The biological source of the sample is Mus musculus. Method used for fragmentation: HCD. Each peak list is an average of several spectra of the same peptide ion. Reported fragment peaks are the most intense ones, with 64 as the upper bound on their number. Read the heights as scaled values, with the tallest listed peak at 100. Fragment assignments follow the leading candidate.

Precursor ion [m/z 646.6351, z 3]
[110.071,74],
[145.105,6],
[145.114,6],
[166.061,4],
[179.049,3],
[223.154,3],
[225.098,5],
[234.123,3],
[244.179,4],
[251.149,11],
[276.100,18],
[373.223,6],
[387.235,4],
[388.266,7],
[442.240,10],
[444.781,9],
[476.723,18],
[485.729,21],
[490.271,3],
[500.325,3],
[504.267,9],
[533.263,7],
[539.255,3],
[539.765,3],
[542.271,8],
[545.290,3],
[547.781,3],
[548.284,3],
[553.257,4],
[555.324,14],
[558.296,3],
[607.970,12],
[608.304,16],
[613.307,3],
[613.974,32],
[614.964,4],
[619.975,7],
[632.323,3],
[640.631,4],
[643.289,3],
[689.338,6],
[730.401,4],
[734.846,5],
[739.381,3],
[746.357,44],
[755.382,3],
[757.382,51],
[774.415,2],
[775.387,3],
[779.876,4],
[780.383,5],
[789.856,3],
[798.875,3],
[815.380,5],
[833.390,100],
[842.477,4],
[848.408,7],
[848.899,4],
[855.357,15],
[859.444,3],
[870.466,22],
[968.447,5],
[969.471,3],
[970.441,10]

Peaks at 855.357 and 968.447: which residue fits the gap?
The gap equals 113.090 and corresponds to leucine or isoleucine (L/I), which has a residue mass of 113.084.

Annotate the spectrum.
* 179.05 = y1 +C(cam)
* 276.10 = y2 +P
* 545.29 = y4 +LR
* 632.32 = y5 +S
* 689.34 = y6 +G
* 746.36 = y7 +G
* 833.39 = y8 +S
* 970.44 = y9 +H
* 485.73 = y9 2+
* 542.27 = y10 2+ +L
* 643.29 = y12 2+ +SD
* 244.18 = b1 +(itraq4)-V
* 373.22 = b2 +E
* 855.36 = b6
* 968.45 = b7 +L
* 553.26 = b8 2+ +H
* 815.38 = y8-H2O
* 476.72 = y9-H2O 2+
* 533.26 = y10-H2O 2+
* 798.88 = y15-H3PO4 2+
* 442.24 = b3-H3PO4
* 555.32 = b4-H3PO4
* 757.38 = b6-H3PO4
* 870.47 = b7-H3PO4
* 504.27 = b8-H3PO4 2+
* 547.78 = b9-H3PO4 2+
* 613.97 = parent-H3PO4 3+
* 640.63 = parent-H2O 3+
* 223.15 = internal LH-CO
* 225.10 = internal HS
* 251.15 = internal LH
* 110.07 = imm. H
* 548.28 = b9-H3PO4 2+ M+1

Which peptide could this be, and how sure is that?
(itraq4)-VES(ph)ISDLHSGGSLRPC(cam)
Confidence in the match: 95%
Close rivals: (itraq4)-VESIS(ph)DLHSGGSLRPC(cam) (5%)
The peaks do not settle the modification site.

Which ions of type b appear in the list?
b1, b2, b6, b7 and b8.

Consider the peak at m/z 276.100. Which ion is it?
Ion y2 is the peak at m/z 276.100: the last 2 residues (PC), charge 1+.